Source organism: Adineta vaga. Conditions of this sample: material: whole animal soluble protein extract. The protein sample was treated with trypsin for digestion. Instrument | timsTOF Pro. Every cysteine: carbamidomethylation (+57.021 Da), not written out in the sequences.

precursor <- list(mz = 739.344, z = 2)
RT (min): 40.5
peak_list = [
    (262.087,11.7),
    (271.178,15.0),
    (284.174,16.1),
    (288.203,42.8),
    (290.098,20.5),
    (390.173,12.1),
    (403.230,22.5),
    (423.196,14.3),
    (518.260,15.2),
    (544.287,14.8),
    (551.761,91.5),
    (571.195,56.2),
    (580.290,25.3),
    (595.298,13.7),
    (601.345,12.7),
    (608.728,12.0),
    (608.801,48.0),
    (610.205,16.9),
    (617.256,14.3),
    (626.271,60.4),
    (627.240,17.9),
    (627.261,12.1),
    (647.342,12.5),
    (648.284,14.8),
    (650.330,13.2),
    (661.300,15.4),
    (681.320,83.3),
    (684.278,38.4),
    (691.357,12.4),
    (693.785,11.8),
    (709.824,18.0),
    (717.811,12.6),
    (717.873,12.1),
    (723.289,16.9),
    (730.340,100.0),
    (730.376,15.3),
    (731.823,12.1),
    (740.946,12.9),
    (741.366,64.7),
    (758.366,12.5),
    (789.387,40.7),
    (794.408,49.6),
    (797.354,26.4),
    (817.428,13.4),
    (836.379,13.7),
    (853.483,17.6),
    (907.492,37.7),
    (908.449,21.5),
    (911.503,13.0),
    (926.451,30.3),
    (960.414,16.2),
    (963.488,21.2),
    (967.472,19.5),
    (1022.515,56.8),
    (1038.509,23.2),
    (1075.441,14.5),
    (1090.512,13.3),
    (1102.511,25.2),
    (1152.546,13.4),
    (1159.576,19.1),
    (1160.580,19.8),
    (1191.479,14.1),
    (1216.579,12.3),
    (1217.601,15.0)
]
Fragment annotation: 262.09 [b_2], 271.18 [y_2-17], 288.20 [y_2], 390.17 [b_7-18(2+)], 403.23 [y_3], 423.20 [GHDL internal], 518.26 [y_4], 571.20 [b_5], 580.29 [y_9(2+)], 608.80 [y_10(2+)], 650.33 [y_11-18(2+)], 681.32 [y_5], 684.28 [b_6], 730.34 [precursor-18(2+)], 794.41 [y_6], 797.35 [b_7], 907.49 [y_7], 960.41 [b_8], 1022.52 [y_8], 1075.44 [b_9], 1159.58 [y_9], 1160.58 [y_9 M+1], 1216.58 [y_10]
Sequences that fit:
1. CTGHDLIYDDLR	99%
Mods: only the fixed ones
Molecular formula: C62H96N18O22S
Monoisotopic mass: 1476.6667 Da
Intensity explained: 47%
Bonds covered: 9 of 11
Precursor neutral mass: 1476.673 Da